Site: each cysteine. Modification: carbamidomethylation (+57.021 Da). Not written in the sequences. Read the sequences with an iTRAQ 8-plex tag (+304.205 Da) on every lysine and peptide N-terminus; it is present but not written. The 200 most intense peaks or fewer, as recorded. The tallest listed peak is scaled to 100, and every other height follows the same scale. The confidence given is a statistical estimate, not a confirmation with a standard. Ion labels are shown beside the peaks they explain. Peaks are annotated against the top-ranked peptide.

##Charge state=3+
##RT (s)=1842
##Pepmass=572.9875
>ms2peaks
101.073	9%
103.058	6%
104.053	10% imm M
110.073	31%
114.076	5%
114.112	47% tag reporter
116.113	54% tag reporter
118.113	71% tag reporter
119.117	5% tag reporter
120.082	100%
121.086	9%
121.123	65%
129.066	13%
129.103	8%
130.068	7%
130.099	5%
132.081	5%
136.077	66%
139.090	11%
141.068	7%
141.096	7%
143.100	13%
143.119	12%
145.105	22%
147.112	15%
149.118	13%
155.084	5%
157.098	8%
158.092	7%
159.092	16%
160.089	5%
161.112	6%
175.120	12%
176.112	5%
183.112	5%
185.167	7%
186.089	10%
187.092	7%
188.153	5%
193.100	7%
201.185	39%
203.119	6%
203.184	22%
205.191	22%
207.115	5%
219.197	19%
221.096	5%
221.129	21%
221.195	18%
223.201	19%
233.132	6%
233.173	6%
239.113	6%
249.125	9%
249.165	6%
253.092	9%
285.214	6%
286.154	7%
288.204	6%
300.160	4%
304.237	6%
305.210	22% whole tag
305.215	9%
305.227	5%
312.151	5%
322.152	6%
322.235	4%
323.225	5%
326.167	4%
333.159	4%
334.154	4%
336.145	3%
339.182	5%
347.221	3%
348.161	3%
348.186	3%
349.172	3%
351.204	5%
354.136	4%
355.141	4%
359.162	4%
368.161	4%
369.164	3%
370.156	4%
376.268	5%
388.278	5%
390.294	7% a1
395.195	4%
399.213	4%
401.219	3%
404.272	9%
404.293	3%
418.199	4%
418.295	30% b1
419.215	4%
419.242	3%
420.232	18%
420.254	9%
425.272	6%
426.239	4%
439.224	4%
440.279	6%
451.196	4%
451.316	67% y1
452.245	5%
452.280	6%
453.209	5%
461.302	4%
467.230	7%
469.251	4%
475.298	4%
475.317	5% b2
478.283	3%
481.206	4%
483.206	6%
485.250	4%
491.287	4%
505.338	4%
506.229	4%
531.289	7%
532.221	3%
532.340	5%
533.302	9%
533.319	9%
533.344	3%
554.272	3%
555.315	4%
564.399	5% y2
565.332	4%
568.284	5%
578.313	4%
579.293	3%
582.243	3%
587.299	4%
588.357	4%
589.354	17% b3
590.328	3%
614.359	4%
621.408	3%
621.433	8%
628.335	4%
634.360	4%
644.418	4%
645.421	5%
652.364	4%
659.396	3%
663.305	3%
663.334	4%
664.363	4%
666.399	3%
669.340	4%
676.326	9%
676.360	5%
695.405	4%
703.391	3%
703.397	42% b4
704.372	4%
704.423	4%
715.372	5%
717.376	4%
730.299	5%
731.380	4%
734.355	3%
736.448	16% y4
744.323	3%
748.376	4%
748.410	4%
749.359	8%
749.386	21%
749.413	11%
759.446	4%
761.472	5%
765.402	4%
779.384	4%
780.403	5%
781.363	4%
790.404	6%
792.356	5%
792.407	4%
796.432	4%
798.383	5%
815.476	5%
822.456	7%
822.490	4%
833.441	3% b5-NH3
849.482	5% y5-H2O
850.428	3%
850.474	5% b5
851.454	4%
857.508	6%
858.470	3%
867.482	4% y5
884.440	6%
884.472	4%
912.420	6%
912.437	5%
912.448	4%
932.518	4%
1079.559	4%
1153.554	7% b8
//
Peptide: IGNNFMDGLK
Chance of being right: 0.99
Close rivals: none found
Mods: only the fixed ones; Elemental formula: C62[13C]14H125N19[15N]2O21S; Calculated monoisotopic mass: 1715.9490 Da; Intensity explained: 23%

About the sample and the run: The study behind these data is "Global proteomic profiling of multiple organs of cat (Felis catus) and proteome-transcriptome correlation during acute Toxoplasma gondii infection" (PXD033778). The sample material stems from Felis catus. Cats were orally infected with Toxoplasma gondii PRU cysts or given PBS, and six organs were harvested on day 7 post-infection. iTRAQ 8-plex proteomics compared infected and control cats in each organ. Sample details: time: 7 days post-infection. Digestion protease: trypsin. These spectra were measured on TripleTOF 5600.